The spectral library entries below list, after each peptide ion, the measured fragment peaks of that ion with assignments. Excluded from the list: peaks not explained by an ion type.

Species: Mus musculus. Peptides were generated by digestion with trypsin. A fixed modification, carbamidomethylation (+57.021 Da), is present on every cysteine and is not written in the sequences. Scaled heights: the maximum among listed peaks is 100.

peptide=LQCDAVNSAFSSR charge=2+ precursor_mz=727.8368
402.178 20 b3
496.256 20 y4
567.285 19 y5
654.321 55 y6
662.295 16 y12-H2O^2
671.295 26 y12^2
719.335 16 prec-NH3^2
768.356 100 y7
867.428 26 y8
938.467 58 y9
1035.488 13 y10-H2O
1053.490 54 y10
1213.516 70 y11
Confidence in the match: 0.99